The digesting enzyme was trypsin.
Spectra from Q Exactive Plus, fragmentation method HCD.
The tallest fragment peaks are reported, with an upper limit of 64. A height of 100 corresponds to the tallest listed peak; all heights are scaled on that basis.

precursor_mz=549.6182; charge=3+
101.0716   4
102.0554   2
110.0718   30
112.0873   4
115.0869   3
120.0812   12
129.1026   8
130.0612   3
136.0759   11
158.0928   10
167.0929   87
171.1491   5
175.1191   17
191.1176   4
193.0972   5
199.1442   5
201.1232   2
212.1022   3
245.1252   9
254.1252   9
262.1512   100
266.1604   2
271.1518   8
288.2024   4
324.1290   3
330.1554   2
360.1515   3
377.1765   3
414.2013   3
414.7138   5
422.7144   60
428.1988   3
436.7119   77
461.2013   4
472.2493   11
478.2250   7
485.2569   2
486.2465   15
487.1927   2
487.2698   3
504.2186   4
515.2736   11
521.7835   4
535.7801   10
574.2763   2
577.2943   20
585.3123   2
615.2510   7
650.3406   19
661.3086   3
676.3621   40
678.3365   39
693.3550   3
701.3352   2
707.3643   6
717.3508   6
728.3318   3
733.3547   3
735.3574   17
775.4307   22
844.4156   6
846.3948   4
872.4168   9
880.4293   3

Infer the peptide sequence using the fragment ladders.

Precursor m/z 549.6182 at 3+ works out to 1645.833 Da neutral mass.

From the C-terminus, the y series, with water plus one proton (19.018) as its origin:
y1 175.1191: +156.1013 = R
y2 262.1512: +87.0321 = S
y3 377.1765: +115.0253 = D
y4 478.2250: +101.0485 = T
y5 577.2943: +99.0693 = V
y6 676.3621: +99.0678 = V
y7 775.4307: +99.0686 = V
Last y -> MH+ (whole peptide): 871.41 = an unresolved gap

Series: b; read from: N-terminus; start: a proton (1.007):
b2 271.1518: +270.1445 = possibly N + R (order not shown)
b4 515.2736: +244.1218 = possibly F + P, or L/I + M (order not shown)
b5 678.3365: +163.0629 = Y
b6 872.4168: +194.0803 = H(+57.02)

From these steps alone: [gap 270.1445][gap 244.1218]YH[Carbamidomethyl]VVVTDSR.

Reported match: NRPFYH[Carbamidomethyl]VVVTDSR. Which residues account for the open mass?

270.1445 = NR (calculated 270.144)
244.1218 = PF (calculated 244.121)
Whole peptide: calculated 1645.832 Da, measured 1645.833.

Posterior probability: 0.90
Assigned peaks: [(262.1512, "y2"), (436.7119, "b6^2"), (676.3621, "y6"), (678.3365, "b5"), (110.0718, "immonium H"), (775.4307, "y7"), (577.2943, "y5"), (650.3406, "a5"), (175.1191, "y1"), (486.2465, "b7^2"), (120.0812, "immonium F"), (515.2736, "b4"), (136.0759, "immonium Y"), (535.7801, "b8^2"), (158.0928, "y1-NH3"), (254.1252, "b2-NH3"), (872.4168, "b6"), (245.1252, "y2-NH3"), (271.1518, "b2"), (478.2250, "y4"), (844.4156, "a6"), (199.1442, "int. VV"), (171.1491, "int. VV-CO"), (112.0873, "immonium R-NH3"), (461.2013, "y4-NH3"), (428.1988, "b6-NH3^2"), (693.3550, "b11^2"), (377.1765, "y3"), (661.3086, "b5-NH3"), (360.1515, "y3-NH3"), (485.2569, "y8^2"), (585.3123, "b9^2"), (201.1232, "int. VT")]